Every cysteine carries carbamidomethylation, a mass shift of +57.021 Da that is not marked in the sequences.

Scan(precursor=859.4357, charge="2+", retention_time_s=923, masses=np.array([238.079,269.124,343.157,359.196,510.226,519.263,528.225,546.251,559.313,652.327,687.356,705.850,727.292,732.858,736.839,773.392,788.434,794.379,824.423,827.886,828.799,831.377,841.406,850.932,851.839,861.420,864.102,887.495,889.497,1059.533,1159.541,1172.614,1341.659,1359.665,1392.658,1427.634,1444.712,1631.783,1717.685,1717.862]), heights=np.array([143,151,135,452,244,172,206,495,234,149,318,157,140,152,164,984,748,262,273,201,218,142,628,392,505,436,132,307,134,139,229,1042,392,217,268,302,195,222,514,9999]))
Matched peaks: 359.196 (y3+ +PSR) | 559.313 (y5+ +TV) | 788.434 (y8+ +TGA) | 887.495 (y9+ +V) | 1172.614 (y12+ +PTS) | 1444.712 (y15+ +QGS) | 773.392 (y16++ +T) | 546.251 (b6+) | 831.377 (b9+ +PTS) | 1159.541 (b13+) | 1359.665 (b15+ +TV) | 1341.659 (b15-H2O+) | 850.932 (parent-NH3++) | 1717.862 (parent+) | 343.157 (int(GSPT))
Matches: {"ATTQGSPTSVTGATVPSR": 0.90}
Modified residues: none | Molecular formula: C70H120N22O28 | Intensity explained: 72% | Bond coverage: 7 of 17 | Protein's organism: Periconia digitata

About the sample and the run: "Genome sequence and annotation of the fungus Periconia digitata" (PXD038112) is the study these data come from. Source organism: Periconia digitata. Proteomic data were generated to support genome annotation of the fungus Periconia digitata, grown in several liquid media. Mycelium proteins were extracted sequentially with different buffers and analysed by LC-MS/MS. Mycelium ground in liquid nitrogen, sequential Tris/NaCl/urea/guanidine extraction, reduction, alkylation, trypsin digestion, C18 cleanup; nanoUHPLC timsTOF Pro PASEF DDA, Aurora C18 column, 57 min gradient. Enzyme used for proteolysis: trypsin. Instrument | timsTOF Pro.